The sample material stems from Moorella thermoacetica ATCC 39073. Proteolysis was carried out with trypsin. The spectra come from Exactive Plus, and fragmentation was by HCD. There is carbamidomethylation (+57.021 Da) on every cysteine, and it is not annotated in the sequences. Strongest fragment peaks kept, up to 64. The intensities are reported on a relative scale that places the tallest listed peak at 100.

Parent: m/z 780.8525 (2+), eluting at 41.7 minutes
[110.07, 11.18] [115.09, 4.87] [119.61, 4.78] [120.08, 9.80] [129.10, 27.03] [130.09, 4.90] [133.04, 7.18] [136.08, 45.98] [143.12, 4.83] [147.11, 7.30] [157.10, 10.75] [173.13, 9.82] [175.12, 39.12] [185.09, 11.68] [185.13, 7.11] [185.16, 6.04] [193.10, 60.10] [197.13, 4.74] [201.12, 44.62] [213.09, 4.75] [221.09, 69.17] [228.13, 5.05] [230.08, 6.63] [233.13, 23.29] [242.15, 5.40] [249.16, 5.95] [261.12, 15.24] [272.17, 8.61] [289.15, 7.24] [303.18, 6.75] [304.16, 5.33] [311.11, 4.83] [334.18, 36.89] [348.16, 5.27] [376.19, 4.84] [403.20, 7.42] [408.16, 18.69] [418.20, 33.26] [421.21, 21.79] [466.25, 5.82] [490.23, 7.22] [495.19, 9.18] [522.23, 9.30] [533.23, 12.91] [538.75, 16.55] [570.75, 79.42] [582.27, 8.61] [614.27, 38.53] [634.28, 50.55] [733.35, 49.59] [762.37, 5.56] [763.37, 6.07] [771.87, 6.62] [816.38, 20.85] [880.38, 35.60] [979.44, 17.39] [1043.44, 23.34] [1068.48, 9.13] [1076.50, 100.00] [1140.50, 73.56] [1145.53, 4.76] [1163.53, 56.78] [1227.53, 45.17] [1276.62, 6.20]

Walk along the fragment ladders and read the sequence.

Converting the precursor at m/z 780.8525 (2+) to neutral mass gives 1559.690 Da.

y ladder from the C-terminus, baseline water + proton = 19.018:
y1 175.12: +156.10 = R
y2 304.16: +129.04 = E
y3 418.20: +114.04 = N
y4 533.23: +115.03 = D
y5 634.28: +101.05 = T
y6 733.35: +99.07 = V
y7 880.38: +147.03 = M(+15.99)
y8 1043.44: +163.06 = Y
y9 1140.50: +97.06 = P
y10 1227.53: +87.03 = S
Subtracting the last y ion from MH+: 333.17 = a gap (could be F + W, in either order)

From a start of one proton (1.007), the b ions read from the N-terminal end:
b2 221.09: +220.08 = a gap (could be G + Y, in either order)
b3 334.18: +113.09 = L/I
b4 421.21: +87.03 = S

That gives [220.08 Da]LSPYM(ox)VTDNER; these steps do not settle the rest. L is written for L/I.

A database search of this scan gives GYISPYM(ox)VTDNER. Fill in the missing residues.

220.08 Da is GY, whose residues add up to 220.085.
Peptide mass: 1559.693 Da (calculated).

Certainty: 99%
Fragment annotation: 175.12 (y1); 304.16 (y2); 418.20 (y3); 533.23 (y4); 634.28 (y5); 733.35 (y6); 880.38 (y7); 1043.44 (y8); 522.23 (y8²⁺); 1140.50 (y9); 570.75 (y9²⁺); 1227.53 (y10); 614.27 (y10²⁺); 221.09 (b2); 334.18 (b3); 421.21 (b4); 816.38 (y7-CH4SO); 979.44 (y8-CH4SO); 490.23 (y8-CH4SO²⁺); 1076.50 (y9-CH4SO); 538.75 (y9-CH4SO²⁺); 1163.53 (y10-CH4SO); 582.27 (y10-CH4SO²⁺); 403.20 (b4-H2O); 193.10 (a2); 157.10 (int SP-CO); 173.13 (int IS-CO); 185.09 (int SP); 201.12 (int IS); 230.08 (int DN); 233.13 (int PY-CO); 261.12 (int PY); 311.11 (int YM(ox)); 348.16 (int SPY); 408.16 (int PYM(ox)); 495.19 (int SPYM(ox)); 136.08 (imm(Y))